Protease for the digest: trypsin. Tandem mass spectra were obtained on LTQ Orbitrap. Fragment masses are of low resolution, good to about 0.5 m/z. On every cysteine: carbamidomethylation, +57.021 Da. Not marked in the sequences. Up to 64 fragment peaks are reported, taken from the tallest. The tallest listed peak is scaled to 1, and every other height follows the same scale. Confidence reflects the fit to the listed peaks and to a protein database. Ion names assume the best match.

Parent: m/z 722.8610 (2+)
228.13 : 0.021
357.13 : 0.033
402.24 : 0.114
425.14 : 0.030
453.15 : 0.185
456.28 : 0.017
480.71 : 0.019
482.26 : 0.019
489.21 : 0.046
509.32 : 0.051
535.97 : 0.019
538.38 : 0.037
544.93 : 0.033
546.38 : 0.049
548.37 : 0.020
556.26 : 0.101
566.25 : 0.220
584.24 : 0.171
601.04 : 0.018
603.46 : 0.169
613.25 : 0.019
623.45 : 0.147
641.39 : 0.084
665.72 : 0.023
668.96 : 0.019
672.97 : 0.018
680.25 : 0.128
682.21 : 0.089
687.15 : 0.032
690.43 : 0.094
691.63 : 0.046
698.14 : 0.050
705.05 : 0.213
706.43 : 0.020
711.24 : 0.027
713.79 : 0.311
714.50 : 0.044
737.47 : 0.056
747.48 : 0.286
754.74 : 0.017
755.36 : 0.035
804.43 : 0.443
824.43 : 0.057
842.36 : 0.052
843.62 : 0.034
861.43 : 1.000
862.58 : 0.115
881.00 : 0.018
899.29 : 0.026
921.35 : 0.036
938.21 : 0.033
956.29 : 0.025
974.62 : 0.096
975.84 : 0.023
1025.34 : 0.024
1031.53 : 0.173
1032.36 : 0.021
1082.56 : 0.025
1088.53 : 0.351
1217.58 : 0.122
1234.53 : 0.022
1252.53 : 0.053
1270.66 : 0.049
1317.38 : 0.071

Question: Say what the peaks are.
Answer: 402.24 is y4, 489.21 is y5, 546.38 is y6, 603.46 is y7, 690.43 is y8, 747.48 is y9, 804.43 is y10, 861.43 is y11, 974.62 is y12, 1031.53 is y13, 1088.53 is y14, 544.93 is y14++, 1217.58 is y15, 228.13 is b3, 357.13 is b4, 584.24 is b7, 641.39 is b8, 755.36 is b10, 842.36 is b11, 1270.66 is b17, 453.15 is b6-H2O, 566.25 is b7-H2O, 623.45 is b8-H2O, 680.25 is b9-H2O, 737.47 is b10-H2O, 824.43 is b11-H2O, 1082.56 is b15-H2O, 1252.53 is b17-H2O, 556.26 is a7, 713.79 is p-H2O++, 862.58 is y11 iso1, 1032.36 is y13 iso1

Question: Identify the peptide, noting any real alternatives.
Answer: GGLEGGLGGGSGGSGGLR (prob. 99%)

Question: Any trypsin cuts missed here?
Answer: The peptide contains none.

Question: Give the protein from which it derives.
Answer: Uncharacterized protein (NPIL_72661, A0A8X6MMH5), residues 1111 to 1128.

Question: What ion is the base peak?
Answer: m/z 861.43 is y11: the last 11 residues (GGGSGGSGGLR), charge 1+.

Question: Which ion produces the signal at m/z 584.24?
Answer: The annotation at m/z 584.24 is b7, which stands for the first 7 residues (GGLEGGL), charge 1+.